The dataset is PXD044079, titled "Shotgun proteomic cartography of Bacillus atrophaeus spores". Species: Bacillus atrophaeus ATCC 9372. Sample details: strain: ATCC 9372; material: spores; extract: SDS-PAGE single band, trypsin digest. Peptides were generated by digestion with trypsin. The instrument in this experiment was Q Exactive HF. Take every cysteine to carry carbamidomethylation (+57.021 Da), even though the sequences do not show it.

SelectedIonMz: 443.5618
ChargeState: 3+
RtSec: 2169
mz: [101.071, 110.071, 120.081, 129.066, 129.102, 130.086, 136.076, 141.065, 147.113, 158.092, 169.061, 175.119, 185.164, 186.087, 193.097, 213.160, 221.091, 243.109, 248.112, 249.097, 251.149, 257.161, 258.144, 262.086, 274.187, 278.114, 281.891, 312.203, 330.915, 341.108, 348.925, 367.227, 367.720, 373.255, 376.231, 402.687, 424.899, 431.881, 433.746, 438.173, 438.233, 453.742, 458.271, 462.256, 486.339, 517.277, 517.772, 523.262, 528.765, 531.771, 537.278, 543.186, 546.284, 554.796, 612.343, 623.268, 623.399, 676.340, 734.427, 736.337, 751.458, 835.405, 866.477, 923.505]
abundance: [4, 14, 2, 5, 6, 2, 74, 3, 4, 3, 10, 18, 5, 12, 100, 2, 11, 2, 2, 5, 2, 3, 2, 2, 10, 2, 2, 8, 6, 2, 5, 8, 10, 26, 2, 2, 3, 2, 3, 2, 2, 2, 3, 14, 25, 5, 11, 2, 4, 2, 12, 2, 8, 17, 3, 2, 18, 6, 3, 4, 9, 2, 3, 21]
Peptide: GYGQGDQHIVVR
Match confidence: confident, 99%
Calculated mass: 1327.6633 Da
Precursor mass error: +0.2 ppm
Bond coverage: 10 of 11
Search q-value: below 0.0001
Source protein: Chaperone protein DnaJ (dnaJ, A0ABM5LZD0)
Residues: 316-327
Measured neutral mass: 1327.664 Da
Order not shown by the fragments: G1-Y2
Assigned peaks:
m/z 101.071: immonium Q
m/z 110.071: immonium H
m/z 136.076: immonium Y
m/z 158.092: y1-NH3
m/z 175.119: y1
m/z 185.164: IV-CO internal
m/z 186.087: GQ internal
m/z 193.097: a2
m/z 213.160: IV internal
m/z 221.091: b2
m/z 243.109: GQG internal
m/z 251.149: HI internal
m/z 257.161: y2-NH3
m/z 274.187: y2
m/z 278.114: b3
m/z 312.203: y5(2+)
m/z 367.720: y6-NH3(2+)
m/z 373.255: y3
m/z 376.231: y6(2+)
m/z 433.746: y7(2+)
m/z 438.173: GDQH internal
m/z 453.742: y8-NH3(2+)
m/z 462.256: y8(2+)
m/z 486.339: y4
m/z 517.277: y9-H2O(2+)
m/z 517.772: y9-NH3(2+)
m/z 546.284: y10-NH3(2+)
m/z 554.796: y10(2+)
m/z 623.399: y5
m/z 734.427: y6-NH3
m/z 751.458: y6
m/z 866.477: y7
m/z 923.505: y8